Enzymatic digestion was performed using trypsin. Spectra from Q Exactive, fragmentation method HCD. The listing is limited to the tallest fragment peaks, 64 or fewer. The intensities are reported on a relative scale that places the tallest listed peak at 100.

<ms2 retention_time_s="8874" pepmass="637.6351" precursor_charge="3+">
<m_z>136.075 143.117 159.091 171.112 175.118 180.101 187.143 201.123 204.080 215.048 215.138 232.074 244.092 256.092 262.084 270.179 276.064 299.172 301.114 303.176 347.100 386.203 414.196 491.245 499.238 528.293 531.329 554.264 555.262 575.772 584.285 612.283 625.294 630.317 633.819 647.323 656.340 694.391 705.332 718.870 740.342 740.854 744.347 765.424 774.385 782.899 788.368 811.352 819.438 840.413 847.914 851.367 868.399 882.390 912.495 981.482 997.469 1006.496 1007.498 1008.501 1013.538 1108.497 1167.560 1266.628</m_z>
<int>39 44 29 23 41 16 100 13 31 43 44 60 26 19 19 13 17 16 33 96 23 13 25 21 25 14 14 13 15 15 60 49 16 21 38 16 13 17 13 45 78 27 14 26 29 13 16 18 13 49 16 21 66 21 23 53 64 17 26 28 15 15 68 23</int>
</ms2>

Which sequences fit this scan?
{"AC(cam)DQGLVWLQQGHDQR": "99%"}

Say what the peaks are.
| m/z | ion |
|---|---|
| 143.117 | int GL-CO |
| 159.091 | W immonium |
| 171.112 | int GL |
| 175.118 | y1 |
| 204.080 | a2 |
| 232.074 | b2 |
| 244.092 | int DQ |
| 270.179 | int GLV |
| 276.064 | int C(cam)D |
| 299.172 | int QGL |
| 301.114 | int DQG |
| 303.176 | y2 |
| 347.100 | b3 |
| 414.196 | int DQGL |
| 491.245 | y8^2 |
| 555.262 | y4 |
| 575.772 | y9-NH3^2 |
| 584.285 | y9^2 |
| 612.283 | y5 |
| 633.819 | y10^2 |
| 718.870 | y12^2 |
| 740.342 | y6 |
| 774.385 | y13-NH3^2 |
| 782.899 | y13^2 |
| 840.413 | y14^2 |
| 851.367 | y7-NH3 |
| 868.399 | y7 |
| 981.482 | y8 |
| 1167.560 | y9 |
| 1266.628 | y10 |

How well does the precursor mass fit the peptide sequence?
The m/z should be 637.6357 in theory, so the error is -1.0 ppm.

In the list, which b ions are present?
b2 and b3.

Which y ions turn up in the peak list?
y1, y2, y4, y5, y6, y7, y8, y9, y10, y12, y13 and y14.